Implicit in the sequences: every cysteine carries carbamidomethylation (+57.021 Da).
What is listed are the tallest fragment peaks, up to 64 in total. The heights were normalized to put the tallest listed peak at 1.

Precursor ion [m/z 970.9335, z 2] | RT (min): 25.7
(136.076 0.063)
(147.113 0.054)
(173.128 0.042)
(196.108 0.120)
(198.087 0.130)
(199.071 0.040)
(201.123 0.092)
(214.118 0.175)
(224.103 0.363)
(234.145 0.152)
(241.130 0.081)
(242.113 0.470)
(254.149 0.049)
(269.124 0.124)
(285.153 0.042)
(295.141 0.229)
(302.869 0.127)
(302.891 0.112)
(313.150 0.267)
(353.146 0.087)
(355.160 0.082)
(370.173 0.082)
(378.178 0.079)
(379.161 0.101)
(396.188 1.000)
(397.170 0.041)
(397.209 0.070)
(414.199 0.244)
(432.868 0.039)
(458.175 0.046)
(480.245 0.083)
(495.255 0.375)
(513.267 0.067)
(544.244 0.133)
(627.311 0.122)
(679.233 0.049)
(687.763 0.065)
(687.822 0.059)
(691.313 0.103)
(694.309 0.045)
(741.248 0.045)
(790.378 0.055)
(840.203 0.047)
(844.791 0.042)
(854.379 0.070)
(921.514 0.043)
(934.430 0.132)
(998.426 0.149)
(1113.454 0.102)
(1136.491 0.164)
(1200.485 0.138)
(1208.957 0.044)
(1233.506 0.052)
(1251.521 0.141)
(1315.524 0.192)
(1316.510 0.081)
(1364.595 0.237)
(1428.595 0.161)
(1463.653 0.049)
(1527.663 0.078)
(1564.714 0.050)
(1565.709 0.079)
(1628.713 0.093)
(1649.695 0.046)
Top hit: [+26.0157]-NTATVLDSDGSYFM[+15.9949]YSK [0.90]
Modified residues: an acetaldehyde adduct on the N-terminus and oxidation on M14
Precursor error: +0.8 ppm
Bonds covered: 14 of 16
Residues whose order the peaks leave open: N1-T2, G10-S11
Labelled peaks: 136.076 (imm Y) | 147.113 (y1) | 173.128 (int(TV-CO)) | 201.123 (int(TV)) | 214.118 (a2) | 224.103 (b2-H2O) | 234.145 (y2) | 242.113 (b2) | 285.153 (a3) | 295.141 (b3-H2O) | 313.150 (b3) | 396.188 (b4-H2O) | 397.170 (b4-NH3) | 397.209 (y3) | 414.199 (b4) | 458.175 (int(YFM[+15.9949])) | 480.245 (y4-CH4SO) | 495.255 (b5-H2O) | 513.267 (b5) | 544.244 (y4) | 627.311 (y5-CH4SO) | 691.313 (y5) | 790.378 (y6-CH4SO) | 854.379 (y6) | 934.430 (y8-CH4SO) | 998.426 (y8) | 1113.454 (y9) | 1136.491 (y10-CH4SO) | 1200.485 (y10) | 1251.521 (y11-CH4SO) | 1315.524 (y11) | 1364.595 (y12-CH4SO) | 1428.595 (y12) | 1527.663 (y13) | 1564.714 (y14-CH4SO) | 1565.709 (y14-CH4SO isotope) | 1628.713 (y14)

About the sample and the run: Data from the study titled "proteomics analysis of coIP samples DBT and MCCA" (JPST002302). Sample origin: Mus musculus. Conditions of this sample: genotype: wild type; treatment: IgG control pull-down. The proteins underwent trypsin digestion. Measured on Q Exactive (HCD).